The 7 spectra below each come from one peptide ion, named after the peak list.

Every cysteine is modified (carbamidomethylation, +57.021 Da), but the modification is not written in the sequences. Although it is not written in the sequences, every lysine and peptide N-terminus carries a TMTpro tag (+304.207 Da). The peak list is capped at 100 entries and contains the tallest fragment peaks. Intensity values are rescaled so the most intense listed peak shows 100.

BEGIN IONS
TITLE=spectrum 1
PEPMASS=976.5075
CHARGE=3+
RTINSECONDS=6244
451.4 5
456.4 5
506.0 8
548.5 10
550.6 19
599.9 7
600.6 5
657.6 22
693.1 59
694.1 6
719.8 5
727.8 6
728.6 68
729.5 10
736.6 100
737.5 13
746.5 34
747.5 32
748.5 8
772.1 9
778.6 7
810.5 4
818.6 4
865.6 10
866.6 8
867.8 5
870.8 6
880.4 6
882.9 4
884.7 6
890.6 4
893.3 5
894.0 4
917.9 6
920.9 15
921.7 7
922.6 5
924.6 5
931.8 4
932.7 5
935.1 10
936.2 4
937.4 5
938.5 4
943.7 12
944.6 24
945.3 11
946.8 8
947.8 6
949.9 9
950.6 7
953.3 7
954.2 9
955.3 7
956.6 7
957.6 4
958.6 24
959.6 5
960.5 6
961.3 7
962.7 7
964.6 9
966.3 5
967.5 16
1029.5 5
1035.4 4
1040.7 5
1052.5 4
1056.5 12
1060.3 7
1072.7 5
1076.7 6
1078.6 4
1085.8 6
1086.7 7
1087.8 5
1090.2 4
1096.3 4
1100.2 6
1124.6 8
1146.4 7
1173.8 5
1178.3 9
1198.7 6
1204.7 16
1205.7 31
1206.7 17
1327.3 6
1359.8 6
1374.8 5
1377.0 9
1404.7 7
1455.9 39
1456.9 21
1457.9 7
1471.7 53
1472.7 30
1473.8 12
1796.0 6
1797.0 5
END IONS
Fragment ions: 1374.8: y13, 1471.7: y14 +P, 736.6: y14^2, 772.1: y15^2 +A, 949.9: y19^2, 550.6: b8^2, 657.6: b10^2 +VD, 693.1: b11^2 +A, 1455.9: b12 +A, 728.6: b12^2, 946.8: b16^2, 1060.3: b19^2 +GGL, 1327.3: b24^2, 1377.0: b25^2 +V, 960.5: y9-18, 1456.9: b12 isotope, 1472.7: y14 isotope
Match: LLSHSSVAVDAAPPNQGGLATCSDVR selected as M+1
Assignment confidence: 95%

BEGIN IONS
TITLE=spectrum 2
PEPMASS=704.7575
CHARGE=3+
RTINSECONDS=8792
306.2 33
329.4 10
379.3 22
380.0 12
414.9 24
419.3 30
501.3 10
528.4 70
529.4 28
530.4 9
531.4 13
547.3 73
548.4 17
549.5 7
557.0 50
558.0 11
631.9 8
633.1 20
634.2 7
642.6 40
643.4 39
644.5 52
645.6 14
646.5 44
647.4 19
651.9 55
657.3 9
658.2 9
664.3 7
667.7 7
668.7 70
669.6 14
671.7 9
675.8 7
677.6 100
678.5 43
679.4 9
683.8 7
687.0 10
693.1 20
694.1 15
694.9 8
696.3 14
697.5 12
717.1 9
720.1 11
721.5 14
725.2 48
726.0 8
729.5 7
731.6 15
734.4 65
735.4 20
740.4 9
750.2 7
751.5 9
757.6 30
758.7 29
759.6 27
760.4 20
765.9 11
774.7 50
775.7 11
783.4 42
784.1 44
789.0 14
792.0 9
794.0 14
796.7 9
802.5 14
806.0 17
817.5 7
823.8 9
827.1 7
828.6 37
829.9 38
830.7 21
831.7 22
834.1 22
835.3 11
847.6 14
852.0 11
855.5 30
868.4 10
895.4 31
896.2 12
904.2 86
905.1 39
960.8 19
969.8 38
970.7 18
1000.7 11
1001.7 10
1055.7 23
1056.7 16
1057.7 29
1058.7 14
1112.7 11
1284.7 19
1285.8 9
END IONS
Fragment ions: 306.2: y2 +MR, 419.3: y3 +I, 547.3: y4 +Q, 646.5: y5 +V, 830.7: y7 +AL, 1055.7: y9 +PQ, 528.4: y9^2, 1112.7: y10 +G, 557.0: y10^2, 1284.7: y12 +N[+0.9840]G, 531.4: b2 +LI, 644.5: b3 +I, 757.6: b4 +L, 828.6: b5 +A, 1000.7: b7 +N[+0.9840]G, 1057.7: b8 +G, 677.6: b11^2 +PQA, 783.4: b13^2 +LV, 847.6: b14^2 +Q, 904.2: b15^2 +I, 969.8: b16^2 +M, 633.1: b10-18^2, 668.7: b11-18^2, 725.2: b12-18^2, 774.7: b13-18^2, 960.8: b16-18^2, 548.4: y4 isotope, 645.6: b3 isotope, 647.4: y5 isotope, 1056.7: y9 isotope, 1058.7: b8 isotope, 1285.8: y12 isotope
Match: LIILAN[+0.9840]GGPQALVQIMR
Assignment confidence: 95%

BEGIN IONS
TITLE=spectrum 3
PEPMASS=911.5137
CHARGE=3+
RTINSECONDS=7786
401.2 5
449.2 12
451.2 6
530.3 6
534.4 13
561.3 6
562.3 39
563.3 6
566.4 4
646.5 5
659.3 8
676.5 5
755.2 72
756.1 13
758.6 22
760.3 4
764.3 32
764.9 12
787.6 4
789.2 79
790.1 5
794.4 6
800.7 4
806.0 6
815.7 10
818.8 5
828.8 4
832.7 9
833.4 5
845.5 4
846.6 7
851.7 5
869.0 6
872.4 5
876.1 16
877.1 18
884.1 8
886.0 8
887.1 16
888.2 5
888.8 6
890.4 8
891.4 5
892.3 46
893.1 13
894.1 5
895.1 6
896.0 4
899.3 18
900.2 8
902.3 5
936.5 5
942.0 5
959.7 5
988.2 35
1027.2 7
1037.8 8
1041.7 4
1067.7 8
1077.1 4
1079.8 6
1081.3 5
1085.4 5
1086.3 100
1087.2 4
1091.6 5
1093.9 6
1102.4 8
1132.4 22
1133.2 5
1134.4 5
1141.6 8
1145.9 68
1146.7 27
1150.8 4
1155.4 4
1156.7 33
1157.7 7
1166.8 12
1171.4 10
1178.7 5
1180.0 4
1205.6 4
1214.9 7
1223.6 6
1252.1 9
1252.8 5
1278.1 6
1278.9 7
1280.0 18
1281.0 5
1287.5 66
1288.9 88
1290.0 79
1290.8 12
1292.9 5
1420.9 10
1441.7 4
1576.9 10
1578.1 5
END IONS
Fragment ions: 401.2: y3 +LIR, 530.3: y4 +E, 1091.6: y6 +KE, 1178.7: y7 +S, 1420.9: y9 +EL, 1576.9: y11 +GV, 789.2: y11^2, 846.6: y12^2 +N[+0.9840], 959.7: y14^2 +PE, 988.2: y15^2 +G, 1086.3: y17^2 +PV, 1171.4: y19^2 +GL, 449.2: b2 +SG, 562.3: b3 +L, 758.6: b5 +PV, 815.7: b6 +G, 1041.7: b8 +PE, 1156.7: b9 +N[+0.9840], 1441.7: b12 +GVE, 1102.4: b16^2, 1166.8: b17^2 +E, 1280.0: b19^2 +LI, 534.4: a3, 563.3: b3 isotope, 1157.7: b9 isotope, 1578.1: y11 isotope
Match: SGLPVGPEN[+0.9840]GVELSKEELIR
Assignment confidence: 99%

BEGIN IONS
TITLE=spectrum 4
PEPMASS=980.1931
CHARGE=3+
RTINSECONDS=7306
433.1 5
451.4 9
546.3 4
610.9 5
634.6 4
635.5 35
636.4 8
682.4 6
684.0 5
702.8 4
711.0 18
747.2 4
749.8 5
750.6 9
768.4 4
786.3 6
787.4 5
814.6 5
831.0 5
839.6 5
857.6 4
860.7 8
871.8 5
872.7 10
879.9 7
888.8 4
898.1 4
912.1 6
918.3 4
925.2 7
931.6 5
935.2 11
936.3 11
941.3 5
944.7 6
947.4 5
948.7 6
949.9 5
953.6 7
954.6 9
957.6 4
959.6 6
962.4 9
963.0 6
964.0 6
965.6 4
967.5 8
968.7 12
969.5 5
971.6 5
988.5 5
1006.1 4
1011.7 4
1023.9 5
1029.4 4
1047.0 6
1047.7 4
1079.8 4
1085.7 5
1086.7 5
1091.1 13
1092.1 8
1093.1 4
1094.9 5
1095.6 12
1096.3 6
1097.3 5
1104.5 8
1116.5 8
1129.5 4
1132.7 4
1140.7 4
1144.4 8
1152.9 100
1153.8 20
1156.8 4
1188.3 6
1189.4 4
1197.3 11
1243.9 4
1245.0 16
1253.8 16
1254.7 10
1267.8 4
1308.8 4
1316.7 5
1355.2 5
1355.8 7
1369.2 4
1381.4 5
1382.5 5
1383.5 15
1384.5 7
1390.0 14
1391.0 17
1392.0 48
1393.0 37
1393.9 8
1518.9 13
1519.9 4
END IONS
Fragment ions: 451.4: y1 +K, 635.5: y3 +AL, 750.6: y4 +N[+0.9840], 711.0: y10^2, 768.4: y11^2 +D, 912.1: y14^2 +SIS, 1197.3: y19^2, 1253.8: y20^2 +I, 546.3: b2 +QI, 1316.7: b9, 1518.9: b11 +SD, 1152.9: b18^2, 971.6: b6-17, 636.4: y3 isotope, 1519.9: b11 isotope
Match: QISNLQQSISDAEQRGEN[+0.9840]ALK
Assignment confidence: 95%

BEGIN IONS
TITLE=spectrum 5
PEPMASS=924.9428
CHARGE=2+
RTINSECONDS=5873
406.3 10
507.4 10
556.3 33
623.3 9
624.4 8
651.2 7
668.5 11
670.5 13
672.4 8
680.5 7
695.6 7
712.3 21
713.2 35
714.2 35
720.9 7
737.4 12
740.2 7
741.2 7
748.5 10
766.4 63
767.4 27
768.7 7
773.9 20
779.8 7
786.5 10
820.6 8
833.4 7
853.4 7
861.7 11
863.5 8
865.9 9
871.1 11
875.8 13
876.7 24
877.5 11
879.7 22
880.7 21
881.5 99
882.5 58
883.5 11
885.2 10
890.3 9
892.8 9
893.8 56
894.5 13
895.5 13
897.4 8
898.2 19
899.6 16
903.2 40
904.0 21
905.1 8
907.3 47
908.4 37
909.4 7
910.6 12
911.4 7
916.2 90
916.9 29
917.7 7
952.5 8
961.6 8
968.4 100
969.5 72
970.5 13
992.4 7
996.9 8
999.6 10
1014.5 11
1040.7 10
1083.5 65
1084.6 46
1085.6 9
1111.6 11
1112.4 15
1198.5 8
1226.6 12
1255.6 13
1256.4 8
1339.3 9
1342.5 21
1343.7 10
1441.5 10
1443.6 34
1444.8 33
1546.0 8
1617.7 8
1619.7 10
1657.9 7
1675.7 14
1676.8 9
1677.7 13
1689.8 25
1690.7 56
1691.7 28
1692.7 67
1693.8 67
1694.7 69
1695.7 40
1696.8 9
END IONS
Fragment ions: 623.3: y5, 737.4: y6 +N, 897.4: y7 +C, 968.4: y8 +A, 1083.5: y9 +D, 1198.5: y10 +D, 1255.6: y11 +G, 1342.5: y12 +S, 1443.6: y13 +T, 406.3: b1 +T, 507.4: b2 +T, 766.4: b5 +SGD, 881.5: b6 +D, 952.5: b7 +A, 1112.4: b8 +C, 1226.6: b9 +N, 863.5: b6-18, 853.4: a6, 916.2: precursor-18^2, 767.4: b5 isotope, 882.5: b6 isotope, 969.5: y8 isotope, 1084.6: y9 isotope, 1256.4: y11 isotope, 1343.7: y12 isotope, 1444.8: y13 isotope
Match: TTSGDDACNLTSFR
Assignment confidence: 99%

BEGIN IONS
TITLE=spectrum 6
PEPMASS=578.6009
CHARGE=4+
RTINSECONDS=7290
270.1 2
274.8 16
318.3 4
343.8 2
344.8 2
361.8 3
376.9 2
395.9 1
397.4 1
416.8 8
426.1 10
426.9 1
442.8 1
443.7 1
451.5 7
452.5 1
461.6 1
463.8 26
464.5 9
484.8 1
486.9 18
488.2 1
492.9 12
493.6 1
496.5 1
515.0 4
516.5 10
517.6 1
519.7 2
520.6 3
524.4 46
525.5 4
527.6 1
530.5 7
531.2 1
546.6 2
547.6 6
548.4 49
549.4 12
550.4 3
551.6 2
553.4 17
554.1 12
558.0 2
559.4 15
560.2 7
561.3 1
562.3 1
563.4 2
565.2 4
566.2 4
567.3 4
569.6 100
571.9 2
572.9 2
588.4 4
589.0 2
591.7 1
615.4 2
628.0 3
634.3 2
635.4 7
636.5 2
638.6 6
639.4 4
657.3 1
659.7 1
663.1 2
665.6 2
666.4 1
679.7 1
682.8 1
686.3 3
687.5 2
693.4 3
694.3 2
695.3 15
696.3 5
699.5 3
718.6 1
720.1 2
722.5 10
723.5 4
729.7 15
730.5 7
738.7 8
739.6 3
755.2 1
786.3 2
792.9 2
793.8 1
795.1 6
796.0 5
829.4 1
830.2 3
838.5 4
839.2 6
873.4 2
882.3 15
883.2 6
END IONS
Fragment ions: 451.5: y1 +K, 548.4: y2 +P, 274.8: y2^2, 635.4: y3 +S, 722.5: y4 +S, 516.5: b3^2 +FKM[+15.9949], 695.3: b6^2 +PFL, 795.1: b8^2 +SI, 882.3: b10^2 +SS, 729.7: b7-18^2, 452.5: y1 isotope, 549.4: y2 isotope, 636.5: y3 isotope, 723.5: y4 isotope
Match: FKM[+15.9949]PFLSISSPK selected as M+1
Assignment confidence: 98%

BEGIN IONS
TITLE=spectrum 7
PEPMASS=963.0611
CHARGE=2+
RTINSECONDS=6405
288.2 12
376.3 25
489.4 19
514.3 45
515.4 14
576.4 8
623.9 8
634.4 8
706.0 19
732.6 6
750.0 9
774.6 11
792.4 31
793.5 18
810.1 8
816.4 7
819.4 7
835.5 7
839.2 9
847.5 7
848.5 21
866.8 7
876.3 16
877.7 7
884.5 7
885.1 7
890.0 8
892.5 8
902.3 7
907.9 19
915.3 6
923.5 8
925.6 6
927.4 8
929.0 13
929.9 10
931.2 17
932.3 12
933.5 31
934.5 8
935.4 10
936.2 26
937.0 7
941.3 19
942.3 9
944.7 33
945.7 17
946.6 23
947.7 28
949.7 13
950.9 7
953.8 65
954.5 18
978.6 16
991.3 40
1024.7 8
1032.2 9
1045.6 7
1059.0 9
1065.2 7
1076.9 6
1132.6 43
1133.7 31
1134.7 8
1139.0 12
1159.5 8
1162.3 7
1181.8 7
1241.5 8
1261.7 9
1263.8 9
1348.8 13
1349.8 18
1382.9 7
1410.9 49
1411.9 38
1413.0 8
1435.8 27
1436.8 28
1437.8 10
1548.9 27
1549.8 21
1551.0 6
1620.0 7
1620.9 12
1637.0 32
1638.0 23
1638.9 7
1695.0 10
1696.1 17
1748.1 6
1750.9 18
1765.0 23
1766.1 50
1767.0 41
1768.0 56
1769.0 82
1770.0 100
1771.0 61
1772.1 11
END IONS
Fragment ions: 288.2: y2 +IR, 514.3: y4 +PE, 946.6: y5 +K, 1132.6: y6 +W, 1261.7: y7 +E, 1348.8: y8 +S, 1435.8: y9 +S, 1548.9: y10 +L, 376.3: b1 +A, 489.4: b2 +L, 576.4: b3 +S, 792.4: b5 +SE, 978.6: b6 +W, 1410.9: b7 +K, 706.0: b7^2, 1637.0: b9 +PE, 1620.0: b9-17, 1382.9: a7, 953.8: precursor-18^2, 515.4: y4 isotope, 793.5: b5 isotope, 1133.7: y6 isotope, 1411.9: b7 isotope, 1436.8: y9 isotope, 1549.8: y10 isotope, 1638.0: b9 isotope
Match: ALSSEWKPEIR selected as M+1
Assignment confidence: 99%

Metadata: Organism: Homo sapiens. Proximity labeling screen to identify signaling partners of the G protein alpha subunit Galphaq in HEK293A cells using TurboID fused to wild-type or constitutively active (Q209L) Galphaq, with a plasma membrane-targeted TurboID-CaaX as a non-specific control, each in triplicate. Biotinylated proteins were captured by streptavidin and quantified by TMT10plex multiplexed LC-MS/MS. Sample conditions: strain: HEK293A; material: cells; extract: streptavidin pulldown of biotinylated proteins; multiplexed conditions: Galphaq(Q209L)-TurboID, Galphaq(wild type)-TurboID, TurboID-CaaX control. Digested with trypsin. Fragmentation was carried out by CID, with Orbitrap Fusion as the instrument. Low-resolution MS/MS; allow 0.5 m/z on fragment masses.